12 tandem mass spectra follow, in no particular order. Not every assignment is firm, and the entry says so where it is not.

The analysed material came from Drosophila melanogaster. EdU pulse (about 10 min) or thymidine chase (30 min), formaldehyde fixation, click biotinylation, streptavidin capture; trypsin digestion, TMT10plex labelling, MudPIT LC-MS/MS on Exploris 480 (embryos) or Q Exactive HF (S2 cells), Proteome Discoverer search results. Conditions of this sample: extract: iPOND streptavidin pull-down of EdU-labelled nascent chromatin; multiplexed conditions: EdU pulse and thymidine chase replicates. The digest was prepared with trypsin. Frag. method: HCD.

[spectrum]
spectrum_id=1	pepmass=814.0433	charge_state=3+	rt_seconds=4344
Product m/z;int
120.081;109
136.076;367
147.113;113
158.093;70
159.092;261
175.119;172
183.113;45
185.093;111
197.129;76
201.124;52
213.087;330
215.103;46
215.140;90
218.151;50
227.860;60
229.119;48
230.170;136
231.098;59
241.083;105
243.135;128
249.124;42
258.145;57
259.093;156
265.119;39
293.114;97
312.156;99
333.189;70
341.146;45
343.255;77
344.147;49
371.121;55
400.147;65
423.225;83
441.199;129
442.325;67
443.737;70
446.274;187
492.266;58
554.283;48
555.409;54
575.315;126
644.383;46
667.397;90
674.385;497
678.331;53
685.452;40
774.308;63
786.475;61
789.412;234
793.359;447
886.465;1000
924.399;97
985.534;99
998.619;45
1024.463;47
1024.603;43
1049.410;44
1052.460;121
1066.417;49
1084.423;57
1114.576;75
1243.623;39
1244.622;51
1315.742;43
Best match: WSTDGSGTYEIEEVPDVELGTR [99%]
Monoisotopic mass: 2439.1078 Da
Matched intensity: 69%
Protein match: Heat shock protein 75 kDa, mitochondrial (Trap1, A1Z6L9)
Protein's organism: Drosophila melanogaster
Neutral mass: 2439.108 Da
Peak annotations: 136.076 Y immonium, 158.093 y1-NH3, 159.092 W immonium, 175.119 y1, 185.093 internal PD-CO, 197.129 internal VP, 201.124 internal EV-CO, 213.087 internal PD, 215.103 internal DV, 215.140 internal EI-CO, 229.119 internal EV, 231.098 internal EE-CO, 241.083 internal EE-H2O, 243.135 internal EI, 259.093 internal EE, 265.119 internal TY, 293.114 internal YE, 312.156 internal VPD, 333.189 y3, 344.147 internal DVE, 441.199 internal EVPD, 443.737 y8²⁺, 446.274 y4, 554.283 internal PDVEL, 575.315 y5, 674.385 y6, 774.308 b8-H2O, 789.412 y7, 886.465 y8, 985.534 y9, 1066.417 b10-H2O, 1084.423 b10, 1114.576 y10, 1243.623 y11, 1244.622 y11 isotope

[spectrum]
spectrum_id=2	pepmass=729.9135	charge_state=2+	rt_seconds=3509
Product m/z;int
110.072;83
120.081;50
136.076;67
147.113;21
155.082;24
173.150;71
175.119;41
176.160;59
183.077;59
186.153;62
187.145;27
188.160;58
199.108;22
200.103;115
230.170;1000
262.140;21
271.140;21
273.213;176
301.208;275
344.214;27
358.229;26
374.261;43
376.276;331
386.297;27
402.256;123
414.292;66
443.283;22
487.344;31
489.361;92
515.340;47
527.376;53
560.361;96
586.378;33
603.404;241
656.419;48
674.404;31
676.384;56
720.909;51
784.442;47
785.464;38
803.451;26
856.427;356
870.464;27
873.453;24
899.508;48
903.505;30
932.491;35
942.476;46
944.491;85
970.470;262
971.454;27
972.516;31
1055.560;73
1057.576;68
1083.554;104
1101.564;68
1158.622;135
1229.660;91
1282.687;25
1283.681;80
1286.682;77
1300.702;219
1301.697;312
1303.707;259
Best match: [TMT6plex]-ATLD[Dehydrated]EDNLK[TMT6plex] [45%]; or [TMT6plex]-ATLDED[Dehydrated]NLK[TMT6plex] [40%]; or [TMT6plex]-ATLDE[Dehydrated]DNLK[TMT6plex] [5%]
The doubt is over which residue is modified.
Protein match: Heat shock 70 kDa protein cognate 4 (Hsc70-4, P11147)
Protein's organism: Drosophila melanogaster
Neutral mass: 1457.812 Da
Peak annotations under the best match: 230.170 tag ion, 273.213 a1, 301.208 b1, 374.261 a2, 376.276 y1, 402.256 b2, 487.344 a3, 489.361 y2, 515.340 b3, 586.378 y3-NH3, 603.404 y3, 720.909 precursor-H2O²⁺, 856.427 b6, 942.476 a7, 944.491 y6, 970.470 b7, 1055.560 a8, 1057.576 y7, 1083.554 b8, 1158.622 y8

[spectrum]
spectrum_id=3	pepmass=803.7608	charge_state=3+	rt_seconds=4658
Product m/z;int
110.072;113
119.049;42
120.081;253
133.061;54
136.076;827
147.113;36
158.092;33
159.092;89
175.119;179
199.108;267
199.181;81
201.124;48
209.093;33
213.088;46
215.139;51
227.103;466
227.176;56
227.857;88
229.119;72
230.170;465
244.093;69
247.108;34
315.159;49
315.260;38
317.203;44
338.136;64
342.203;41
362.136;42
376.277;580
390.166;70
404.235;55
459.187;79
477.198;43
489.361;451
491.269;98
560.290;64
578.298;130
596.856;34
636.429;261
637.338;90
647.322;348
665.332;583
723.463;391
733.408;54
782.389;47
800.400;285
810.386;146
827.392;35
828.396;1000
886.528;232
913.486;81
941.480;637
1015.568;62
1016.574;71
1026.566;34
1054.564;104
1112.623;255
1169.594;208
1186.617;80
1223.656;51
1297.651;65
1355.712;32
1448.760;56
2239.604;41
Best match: [TMT6plex]-SSSSSYLIDQPEYSFLK[TMT6plex] [99%]
Monoisotopic mass: 2408.2517 Da
Matched intensity: 87%
Protein match: aldehyde dehydrogenase (NAD(+)) (Aldh7A1, Q8SXQ1)
Protein's organism: Drosophila melanogaster
Neutral mass: 2408.261 Da
Cleavage: one end was not made by the enzyme
Peak annotations: 120.081 F immonium, 136.076 Y immonium, 199.108 internal PE-CO, 199.181 internal LI-CO, 201.124 internal ID-CO, 209.093 internal PE-H2O, 227.103 internal PE, 227.176 internal LI, 229.119 internal ID, 230.170 tag ion, 244.093 internal DQ, 317.203 b1, 338.136 internal SSY, 342.203 internal LID, 376.277 y1, 390.166 internal PEY, 404.235 b2, 477.198 internal PEYS, 489.361 y2, 491.269 b3, 560.290 b4-H2O, 578.298 b4, 636.429 y3, 637.338 a5, 647.322 b5-H2O, 665.332 b5, 723.463 y4, 800.400 a6, 810.386 b6-H2O, 828.396 b6, 886.528 y5, 913.486 a7, 941.480 b7, 1015.568 y6, 1016.574 y6 isotope, 1026.566 a8, 1054.564 b8, 1112.623 y7, 1169.594 b9, 1223.656 y8-NH3, 1297.651 b10, 1355.712 y9

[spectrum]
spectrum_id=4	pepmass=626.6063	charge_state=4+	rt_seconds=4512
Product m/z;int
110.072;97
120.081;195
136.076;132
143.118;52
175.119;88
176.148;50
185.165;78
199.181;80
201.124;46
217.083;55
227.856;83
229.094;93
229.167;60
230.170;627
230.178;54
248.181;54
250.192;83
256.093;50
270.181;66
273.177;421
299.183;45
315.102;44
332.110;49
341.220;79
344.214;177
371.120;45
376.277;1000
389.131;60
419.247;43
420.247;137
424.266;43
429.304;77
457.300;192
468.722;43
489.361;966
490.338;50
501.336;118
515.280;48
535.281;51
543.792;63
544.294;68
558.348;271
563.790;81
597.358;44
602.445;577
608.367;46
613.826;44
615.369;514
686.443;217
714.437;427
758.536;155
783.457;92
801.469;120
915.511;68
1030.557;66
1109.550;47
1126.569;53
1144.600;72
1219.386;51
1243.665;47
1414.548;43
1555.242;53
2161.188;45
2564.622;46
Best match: [TMT6plex]-NITGVSNNGGVDDTGLGVLIK[TMT6plex] with an M+2 precursor [99%]
Monoisotopic mass: 2500.3903 Da
Matched intensity: 65%
Neutral mass: 2502.396 Da (M+2 peak)
Peak annotations: 217.083 internal DT, 229.094 internal NN, 230.170 tag ion, 270.181 internal LGV, 332.110 internal DDT, 344.214 b1, 376.277 y1, 389.131 internal DDTG, 429.304 a2, 457.300 b2, 489.361 y2, 558.348 b3, 597.358 b4-H2O, 602.445 y3, 615.369 b4, 686.443 a5, 714.437 b5, 758.536 y5, 783.457 b6-H2O, 801.469 b6, 915.511 b7, 1126.569 b10-NH3

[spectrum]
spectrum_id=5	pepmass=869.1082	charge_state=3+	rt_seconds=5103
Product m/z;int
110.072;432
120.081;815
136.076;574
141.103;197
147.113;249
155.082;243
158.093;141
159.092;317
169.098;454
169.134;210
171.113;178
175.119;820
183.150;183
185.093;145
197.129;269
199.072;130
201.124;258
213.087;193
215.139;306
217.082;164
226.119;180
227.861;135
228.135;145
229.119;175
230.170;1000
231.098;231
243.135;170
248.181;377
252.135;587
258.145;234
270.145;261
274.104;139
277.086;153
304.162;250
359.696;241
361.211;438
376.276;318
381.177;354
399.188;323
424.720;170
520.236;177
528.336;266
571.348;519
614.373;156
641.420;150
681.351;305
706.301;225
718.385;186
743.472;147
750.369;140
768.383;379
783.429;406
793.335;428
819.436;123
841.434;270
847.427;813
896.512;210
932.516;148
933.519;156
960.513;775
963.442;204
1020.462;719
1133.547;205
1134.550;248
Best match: [TMT6plex]-MPLM[Oxidation]EIPATELIGGISGESEER with an M+1 precursor [99%]
Monoisotopic mass: 2603.3025 Da
Matched intensity: 51%
Protein match: Smallminded, isoform A (smid, Q9VS62)
Protein's organism: Drosophila melanogaster
Neutral mass: 2604.303 Da (M+1 peak)
Peak annotations: 158.093 y1-NH3, 175.119 y1, 228.135 internal IGG, 230.170 tag ion, 252.135 internal PAT-H2O, 258.145 internal GIS, 270.145 internal PAT, 274.104 internal SGE, 304.162 y2, 361.211 b1, 399.188 internal PATE, 520.236 y4, 571.348 b3, 706.301 y6, 718.385 b4, 783.429 b5-CH4SO, 793.335 y7, 819.436 a5, 847.427 b5, 896.512 b6-CH4SO, 932.516 a6, 933.519 a6 isotope, 960.513 b6, 963.442 y9, 1020.462 y10, 1133.547 y11, 1134.550 y11 isotope

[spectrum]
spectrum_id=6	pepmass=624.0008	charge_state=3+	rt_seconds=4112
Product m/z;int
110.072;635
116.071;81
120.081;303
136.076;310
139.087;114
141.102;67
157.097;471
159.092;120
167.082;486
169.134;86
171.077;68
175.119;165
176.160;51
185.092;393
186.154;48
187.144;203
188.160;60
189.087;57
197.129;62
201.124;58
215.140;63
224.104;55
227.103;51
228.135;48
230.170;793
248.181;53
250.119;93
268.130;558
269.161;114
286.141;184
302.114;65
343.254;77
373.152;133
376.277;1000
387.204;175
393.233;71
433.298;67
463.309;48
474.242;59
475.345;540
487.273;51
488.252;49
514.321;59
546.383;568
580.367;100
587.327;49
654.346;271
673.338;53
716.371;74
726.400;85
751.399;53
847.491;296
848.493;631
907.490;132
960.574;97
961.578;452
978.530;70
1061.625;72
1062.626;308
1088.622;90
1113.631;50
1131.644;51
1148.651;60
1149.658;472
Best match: [TMT6plex]-EDIEM[Oxidation]ANQLFGK[TMT6plex] with an M+1 precursor [45%]; or another sequence or form [55%]
Neutral mass: 1868.981 Da (M+1 peak)
Peak annotations: 120.081 F immonium, 230.170 tag ion, 376.277 y1, 433.298 y2, 474.242 b2, 580.367 y3, 587.327 b3, 716.371 b4

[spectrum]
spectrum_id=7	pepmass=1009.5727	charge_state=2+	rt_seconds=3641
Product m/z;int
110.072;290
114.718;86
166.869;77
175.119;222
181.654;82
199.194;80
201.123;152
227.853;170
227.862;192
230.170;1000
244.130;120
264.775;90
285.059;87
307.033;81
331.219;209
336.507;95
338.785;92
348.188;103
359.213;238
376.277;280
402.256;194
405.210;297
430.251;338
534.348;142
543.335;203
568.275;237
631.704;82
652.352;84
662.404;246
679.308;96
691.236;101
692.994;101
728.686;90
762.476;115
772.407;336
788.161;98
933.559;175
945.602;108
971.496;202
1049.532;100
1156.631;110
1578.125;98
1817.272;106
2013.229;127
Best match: [TMT6plex]-EAINDAQLATVQGTK[TMT6plex] with an M+1 precursor [99%]
Monoisotopic mass: 2016.1257 Da
Matched intensity: 47%
Protein match: Transcription elongation factor S-II (TfIIS, P20232)
Protein's organism: Drosophila melanogaster
Neutral mass: 2017.131 Da (M+1 peak)
Peak annotations: 230.170 tag ion, 331.219 a1, 359.213 b1, 376.277 y1, 402.256 a2, 430.251 b2, 534.348 y3, 543.335 b3, 662.404 y4, 772.407 b5, 933.559 y7, 971.496 b7

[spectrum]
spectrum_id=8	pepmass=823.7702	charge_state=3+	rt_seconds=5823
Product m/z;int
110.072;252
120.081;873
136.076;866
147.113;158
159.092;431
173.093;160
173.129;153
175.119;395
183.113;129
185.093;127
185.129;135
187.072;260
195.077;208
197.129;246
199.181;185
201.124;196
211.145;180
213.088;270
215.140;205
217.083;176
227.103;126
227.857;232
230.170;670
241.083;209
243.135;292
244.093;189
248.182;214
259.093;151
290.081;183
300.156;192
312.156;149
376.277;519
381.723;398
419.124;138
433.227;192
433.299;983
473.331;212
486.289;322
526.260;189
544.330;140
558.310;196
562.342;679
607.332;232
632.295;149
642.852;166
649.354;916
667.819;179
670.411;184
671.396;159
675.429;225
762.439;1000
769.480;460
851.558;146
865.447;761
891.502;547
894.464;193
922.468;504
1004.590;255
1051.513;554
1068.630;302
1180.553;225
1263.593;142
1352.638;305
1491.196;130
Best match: [TMT6plex]-GAGAYICGEETALIESLEGK[TMT6plex] [99%]
Monoisotopic mass: 2468.2874 Da
Matched intensity: 61%
Protein match: NADH dehydrogenase [ubiquinone] flavoprotein 1, mitochondrial (ND-51, Q9VMI3)
Protein's organism: Drosophila melanogaster
Neutral mass: 2468.289 Da
Peak annotations: 136.076 Y immonium, 173.093 internal TA, 173.129 internal SL-CO, 183.113 internal SL-H2O, 185.129 internal AL, 187.072 internal GE, 201.124 internal SL, 215.140 internal IE-CO, 217.083 internal ES, 230.170 tag ion, 241.083 internal EE-H2O, 243.135 internal IE, 259.093 internal EE, 290.081 internal CGE, 300.156 internal LEG, 376.277 y1, 419.124 internal CGEE, 433.299 y2, 486.289 b4, 544.330 y3-H2O, 562.342 y3, 649.354 b5, 675.429 y4, 762.439 b6, 865.447 b7, 891.502 y6, 922.468 b8, 1004.590 y7, 1051.513 b9, 1180.553 b10, 1263.593 b11-H2O, 1352.638 b12

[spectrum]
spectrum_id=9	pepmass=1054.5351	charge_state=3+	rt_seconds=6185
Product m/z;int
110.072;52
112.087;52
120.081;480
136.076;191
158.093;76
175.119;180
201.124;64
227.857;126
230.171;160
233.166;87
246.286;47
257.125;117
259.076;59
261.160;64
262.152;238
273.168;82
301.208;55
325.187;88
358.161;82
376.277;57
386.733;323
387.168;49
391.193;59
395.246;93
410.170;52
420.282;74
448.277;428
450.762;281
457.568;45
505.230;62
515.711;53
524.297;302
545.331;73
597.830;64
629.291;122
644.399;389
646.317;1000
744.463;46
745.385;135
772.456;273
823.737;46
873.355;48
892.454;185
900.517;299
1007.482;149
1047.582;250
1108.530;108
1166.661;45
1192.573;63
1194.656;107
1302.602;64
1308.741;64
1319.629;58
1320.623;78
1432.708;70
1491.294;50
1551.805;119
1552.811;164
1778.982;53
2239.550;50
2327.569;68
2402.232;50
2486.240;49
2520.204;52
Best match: [TMT6plex]-AFPVQQFFLEDIIQM[Oxidation]TDFVPSAESR with an M+1 precursor [99%]
Monoisotopic mass: 3159.5790 Da
Matched intensity: 70%
Protein match: Dosage compensation regulator mle (mle, P24785)
Protein's organism: Drosophila melanogaster
Neutral mass: 3160.583 Da (M+1 peak)
Peak annotations: 112.087 R-NH3 immonium, 120.081 F immonium, 158.093 y1-NH3, 175.119 y1, 230.171 tag ion, 233.166 internal FL-CO, 257.125 internal QQ, 261.160 internal FL, 262.152 y2, 301.208 b1, 325.187 internal PVQ, 358.161 internal LED, 391.193 y3, 420.282 a2, 448.277 b2, 505.230 internal FLED, 545.331 b3, 629.291 y6-NH3, 644.399 b4, 646.317 y6, 744.463 a5, 745.385 y7, 772.456 b5, 892.454 y8, 900.517 b6, 1007.482 y9, 1047.582 b7, 1108.530 y10, 1166.661 a8, 1194.656 b8, 1319.629 y12-CH4SO, 1320.623 y12-CH4SO isotope, 1432.708 y13-CH4SO, 1551.805 b11, 1552.811 b11 isotope

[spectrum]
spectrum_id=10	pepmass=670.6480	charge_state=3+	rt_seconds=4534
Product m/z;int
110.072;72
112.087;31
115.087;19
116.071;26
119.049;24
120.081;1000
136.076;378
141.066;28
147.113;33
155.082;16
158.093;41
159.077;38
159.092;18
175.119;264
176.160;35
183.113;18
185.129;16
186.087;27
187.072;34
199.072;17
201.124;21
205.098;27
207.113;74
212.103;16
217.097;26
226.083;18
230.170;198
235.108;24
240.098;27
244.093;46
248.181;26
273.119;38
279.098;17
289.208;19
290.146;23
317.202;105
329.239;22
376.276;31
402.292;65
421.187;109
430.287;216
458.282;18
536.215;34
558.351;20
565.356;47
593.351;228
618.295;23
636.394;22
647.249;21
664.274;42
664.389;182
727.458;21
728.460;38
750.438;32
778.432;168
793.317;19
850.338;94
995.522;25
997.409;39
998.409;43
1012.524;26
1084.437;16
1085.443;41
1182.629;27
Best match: [TMT6plex]-SIYANFSFGEQDMDR with an M+1 precursor [99%]
Monoisotopic mass: 2007.9199 Da
Matched intensity: 85%
Protein match: 2-oxoglutarate dehydrogenase, mitochondrial (Ogdh1, A8JNU6)
Protein's organism: Drosophila melanogaster
Neutral mass: 2008.922 Da (M+1 peak)
Peak annotations: 112.087 R-NH3 immonium, 120.081 F immonium, 136.076 Y immonium, 158.093 y1-NH3, 159.077 internal GE-CO, 175.119 y1, 186.087 internal AN, 187.072 internal GE, 205.098 internal FG, 207.113 internal YA-CO, 230.170 tag ion, 235.108 internal YA, 244.093 internal QD, 273.119 y2-NH3, 289.208 a1, 290.146 y2, 317.202 b1, 402.292 a2, 421.187 y3, 430.287 b2, 536.215 y4, 565.356 a3, 593.351 b3, 636.394 a4, 647.249 y5-NH3, 664.274 y5, 664.389 b4, 750.438 a5, 778.432 b5, 793.317 y6, 850.338 y7, 997.409 y8, 998.409 y8 isotope, 1012.524 b7, 1084.437 y9, 1085.443 y9 isotope

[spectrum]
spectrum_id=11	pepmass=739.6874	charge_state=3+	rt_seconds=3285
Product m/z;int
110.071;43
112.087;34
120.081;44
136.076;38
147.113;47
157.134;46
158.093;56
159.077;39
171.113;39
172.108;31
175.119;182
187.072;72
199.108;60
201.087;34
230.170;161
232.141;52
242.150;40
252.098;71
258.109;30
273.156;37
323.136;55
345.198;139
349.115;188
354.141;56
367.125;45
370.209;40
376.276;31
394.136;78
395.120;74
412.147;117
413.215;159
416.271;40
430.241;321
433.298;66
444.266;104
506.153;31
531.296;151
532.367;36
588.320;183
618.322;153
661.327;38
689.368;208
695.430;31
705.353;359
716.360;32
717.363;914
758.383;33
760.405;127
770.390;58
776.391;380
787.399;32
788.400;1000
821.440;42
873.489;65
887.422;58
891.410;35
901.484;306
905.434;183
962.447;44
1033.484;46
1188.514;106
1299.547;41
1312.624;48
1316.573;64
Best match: [TMT6plex]-DVSGEALQD[Dehydrated]ADEASSTPTGR [45%]; or [TMT6plex]-DVSGEALQDAD[Dehydrated]EASSTPTGR [45%]
The doubt is over which residue is modified.
Protein match: Cytokine-like nuclear factor N-PAC (Ndf, Q8T079)
Protein's organism: Drosophila melanogaster
Neutral mass: 2216.040 Da
Peak annotations under the best match: 112.087 R-NH3 immonium, 158.093 y1-NH3, 159.077 internal AS, 171.113 internal TP-CO, 175.119 y1, 187.072 internal GE, 199.108 internal TP, 201.087 internal EA, 230.170 tag ion, 232.141 y2, 242.150 internal LQ, 258.109 internal GEA, 345.198 b1, 412.147 internal QD[Dehydrated]AD, 413.215 y4-NH3, 416.271 a2, 430.241 y4, 444.266 b2, 531.296 b3, 588.320 b4, 618.322 y6, 689.368 a5, 705.353 y7, 717.363 b5, 758.383 y8-H2O, 760.405 a6, 770.390 b6-H2O, 776.391 y8, 788.400 b6, 873.489 a7, 887.422 y9-H2O, 901.484 b7, 905.434 y9, 1188.514 y12, 1299.547 y13-NH3, 1312.624 b11, 1316.573 y13

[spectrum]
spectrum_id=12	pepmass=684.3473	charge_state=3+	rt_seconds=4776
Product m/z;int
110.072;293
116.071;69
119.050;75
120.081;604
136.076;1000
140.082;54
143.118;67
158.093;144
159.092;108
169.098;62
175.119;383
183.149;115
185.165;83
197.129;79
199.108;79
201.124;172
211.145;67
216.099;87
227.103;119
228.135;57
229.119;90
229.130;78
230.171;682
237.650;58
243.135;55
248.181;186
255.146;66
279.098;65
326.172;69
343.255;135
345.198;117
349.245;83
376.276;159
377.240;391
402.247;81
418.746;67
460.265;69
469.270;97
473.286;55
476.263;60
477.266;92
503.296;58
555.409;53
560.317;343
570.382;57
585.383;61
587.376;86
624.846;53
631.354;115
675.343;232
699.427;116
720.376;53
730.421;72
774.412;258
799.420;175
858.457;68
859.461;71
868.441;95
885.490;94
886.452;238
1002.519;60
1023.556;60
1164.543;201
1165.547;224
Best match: [TMT6plex]-FPID[Dehydrated]DSYDIVDSAGVAR [45%]; or [TMT6plex]-FPIDD[Dehydrated]SYDIVDSAGVAR [45%]
The doubt is over which residue is modified.
Neutral mass: 2050.020 Da
Peak annotations under the best match: 120.081 F immonium, 136.076 Y immonium, 158.093 y1-NH3, 175.119 y1, 183.149 internal PI-CO, 201.124 internal DI-CO, 211.145 internal PI, 216.099 internal SAG, 228.135 internal AGV, 229.119 internal DI, 229.130 y2-NH3, 230.171 tag ion, 279.098 internal YD, 349.245 a1, 377.240 b1, 402.247 y4, 473.286 y5, 560.317 y6, 587.376 b3, 675.343 y7, 774.412 y8, 799.420 b5, 858.457 a6, 859.461 a6 isotope, 868.441 b6-H2O, 886.452 b6, 1002.519 y10, 1164.543 b8, 1165.547 b8 isotope